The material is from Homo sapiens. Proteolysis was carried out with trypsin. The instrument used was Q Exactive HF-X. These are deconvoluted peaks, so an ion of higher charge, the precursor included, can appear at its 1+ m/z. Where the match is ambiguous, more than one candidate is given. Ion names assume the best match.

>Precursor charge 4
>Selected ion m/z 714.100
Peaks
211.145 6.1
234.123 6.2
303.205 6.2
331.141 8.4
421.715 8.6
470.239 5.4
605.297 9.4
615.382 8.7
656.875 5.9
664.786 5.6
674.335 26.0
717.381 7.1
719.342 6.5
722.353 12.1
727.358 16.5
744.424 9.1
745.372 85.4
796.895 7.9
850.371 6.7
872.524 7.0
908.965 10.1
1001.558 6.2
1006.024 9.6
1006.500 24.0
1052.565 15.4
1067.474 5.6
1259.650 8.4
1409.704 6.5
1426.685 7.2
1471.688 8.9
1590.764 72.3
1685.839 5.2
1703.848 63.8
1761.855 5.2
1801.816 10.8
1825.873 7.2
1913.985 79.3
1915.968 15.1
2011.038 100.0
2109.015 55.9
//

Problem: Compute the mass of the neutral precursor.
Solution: With 1.00728 as the proton mass, (m/z − 1.00728) × 4 = 2852.371 Da.

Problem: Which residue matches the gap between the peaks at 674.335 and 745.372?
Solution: The match is alanine (A): gap 71.037, residue mass 71.037.

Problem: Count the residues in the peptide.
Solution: Length: 25 residues.

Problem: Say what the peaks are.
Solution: 303.205 is y3 +GVK, 615.382 is y6 +AQL, 744.424 is y7 +E, 872.524 is y8 +K, 1001.558 is y9 +E, 1259.650 is y11 +EE, 1801.816 is y15, 1006.500 is y17^2+ +PL, 2109.015 is y18 +P, 727.358 is y19^3+ +A, 674.335 is b6, 745.372 is b7 +A, 421.715 is b8^2+ +P, 470.239 is b9^2+ +P, 1052.565 is b10 +L, 722.353 is y13-H3PO4^2+, 1590.764 is y14-H3PO4, 1703.848 is y15-H3PO4, 908.965 is y16-H3PO4^2+, 1913.985 is y17-H3PO4, 2011.038 is y18-H3PO4, 1006.024 is y18-H3PO4^2+, 717.381 is a7, 211.145 is int. PL

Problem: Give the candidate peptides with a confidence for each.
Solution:
1. KETVSEAPPLLFS[+79.9663]DEEEKEAQLGVK [99%]

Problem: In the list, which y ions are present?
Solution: y3, y6, y7, y8, y9, y11, y15, y17, y18 and y19.

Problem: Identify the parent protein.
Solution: WASH complex subunit 2A (WASHC2A, Q641Q2), residues 716 to 740; it is shared, with other genes numbering 1.

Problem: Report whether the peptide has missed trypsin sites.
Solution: Missed cleavages: 2; C-terminal to K1 and K18.

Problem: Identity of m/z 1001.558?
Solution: What appears at m/z 1001.558 is y9, namely the last 9 residues (EKEAQLGVK), charge 1+.